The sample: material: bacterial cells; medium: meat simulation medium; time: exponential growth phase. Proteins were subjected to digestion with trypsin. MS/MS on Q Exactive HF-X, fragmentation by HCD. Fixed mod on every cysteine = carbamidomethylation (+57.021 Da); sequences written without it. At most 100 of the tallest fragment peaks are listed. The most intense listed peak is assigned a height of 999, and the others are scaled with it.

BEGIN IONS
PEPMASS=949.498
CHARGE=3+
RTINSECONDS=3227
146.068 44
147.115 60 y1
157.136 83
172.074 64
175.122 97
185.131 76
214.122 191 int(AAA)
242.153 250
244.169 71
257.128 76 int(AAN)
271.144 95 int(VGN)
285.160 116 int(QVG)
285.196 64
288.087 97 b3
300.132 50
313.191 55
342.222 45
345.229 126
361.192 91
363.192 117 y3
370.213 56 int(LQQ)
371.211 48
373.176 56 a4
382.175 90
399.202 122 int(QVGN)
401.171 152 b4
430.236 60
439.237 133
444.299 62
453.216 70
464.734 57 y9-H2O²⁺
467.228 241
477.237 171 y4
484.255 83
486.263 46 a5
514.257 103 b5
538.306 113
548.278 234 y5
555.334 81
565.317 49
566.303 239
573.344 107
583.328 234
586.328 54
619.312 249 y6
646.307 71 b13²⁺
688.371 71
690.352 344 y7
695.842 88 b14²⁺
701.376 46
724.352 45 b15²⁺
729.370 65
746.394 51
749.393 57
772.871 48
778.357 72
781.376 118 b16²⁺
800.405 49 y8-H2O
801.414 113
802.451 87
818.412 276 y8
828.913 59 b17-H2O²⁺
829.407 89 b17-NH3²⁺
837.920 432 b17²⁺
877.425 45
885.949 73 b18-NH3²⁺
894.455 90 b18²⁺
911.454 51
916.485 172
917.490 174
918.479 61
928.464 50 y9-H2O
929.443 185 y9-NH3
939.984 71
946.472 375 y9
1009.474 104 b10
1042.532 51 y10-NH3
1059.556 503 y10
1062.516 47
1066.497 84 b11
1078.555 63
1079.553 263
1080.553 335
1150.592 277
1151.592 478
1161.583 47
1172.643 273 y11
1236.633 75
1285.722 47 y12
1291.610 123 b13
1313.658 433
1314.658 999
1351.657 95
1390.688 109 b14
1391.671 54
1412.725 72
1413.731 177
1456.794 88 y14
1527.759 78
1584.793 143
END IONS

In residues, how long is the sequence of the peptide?
Its length is 28 residues.

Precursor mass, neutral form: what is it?
2845.472 Da; that is (m/z − 1.00728) times 3.

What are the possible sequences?
GDDLIVSHGN[Deamidated]GPQVGNLLLQQAAANSEK [highly likely]

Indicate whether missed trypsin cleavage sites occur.
None were missed.

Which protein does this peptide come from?
Carbamate kinase (arcC, A0AAW8RBD1, Carnobacterium divergens), residues 43 to 70.